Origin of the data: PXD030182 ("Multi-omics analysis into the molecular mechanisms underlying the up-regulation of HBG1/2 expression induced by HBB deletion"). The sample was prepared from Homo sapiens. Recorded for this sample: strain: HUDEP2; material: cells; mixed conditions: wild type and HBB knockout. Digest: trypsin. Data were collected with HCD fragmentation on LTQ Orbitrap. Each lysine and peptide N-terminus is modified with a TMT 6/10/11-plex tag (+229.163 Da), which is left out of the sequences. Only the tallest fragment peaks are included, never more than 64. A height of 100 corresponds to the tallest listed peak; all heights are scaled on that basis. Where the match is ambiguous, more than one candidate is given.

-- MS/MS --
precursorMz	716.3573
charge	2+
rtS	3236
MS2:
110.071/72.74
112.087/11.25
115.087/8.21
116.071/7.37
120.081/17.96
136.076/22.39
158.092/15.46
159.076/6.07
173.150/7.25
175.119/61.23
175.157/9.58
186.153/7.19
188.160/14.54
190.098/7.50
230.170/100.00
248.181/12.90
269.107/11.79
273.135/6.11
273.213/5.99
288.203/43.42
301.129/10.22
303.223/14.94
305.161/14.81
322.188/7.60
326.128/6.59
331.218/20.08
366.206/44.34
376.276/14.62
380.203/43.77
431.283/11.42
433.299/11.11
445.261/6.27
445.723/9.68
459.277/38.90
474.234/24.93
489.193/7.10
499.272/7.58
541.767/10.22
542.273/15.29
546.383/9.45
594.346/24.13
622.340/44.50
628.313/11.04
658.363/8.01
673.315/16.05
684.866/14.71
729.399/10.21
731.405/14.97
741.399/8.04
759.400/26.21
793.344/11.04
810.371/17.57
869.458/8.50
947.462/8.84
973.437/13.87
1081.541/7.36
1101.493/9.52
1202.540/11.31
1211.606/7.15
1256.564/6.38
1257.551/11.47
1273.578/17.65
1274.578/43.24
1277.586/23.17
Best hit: TQYHMGYFR [0.99]
Calculated monoisotopic mass: 1430.6968 Da
Explained intensity: 63%
Bond coverage: 8 of 8
Source protein: Histone PARylation factor 1 (HPF1, Q9NWY4)
Residues: 125-133
Taxon: Homo sapiens
Observed mass: 1430.700 Da
Order not fixed by the main ion series: none
Annotation: 230.170 whole tag | 110.071 immonium H | 175.119 y1 | 622.340 b3 | 380.203 b4 2+ | 459.277 b2 | 759.400 b4 | 474.234 b6 2+ | 594.346 a3 | 136.076 immonium Y | 331.218 b1 | 120.081 immonium F | 810.371 y6 | 673.315 y5 | 158.092 y1-NH3 | 542.273 y4 | 731.405 a4 | 303.223 a1 | 305.161 y2-NH3 | 973.437 y7 | 269.107 internal HM | 431.283 a2 | 112.087 immonium R-NH3 | 793.344 y6-NH3 | 301.129 internal YH | 445.723 b5 2+ | 1101.493 y8 | 947.462 b6 | 322.188 y2 | 489.193 internal YHMG | 326.128 internal HMG | 273.135 internal YH-CO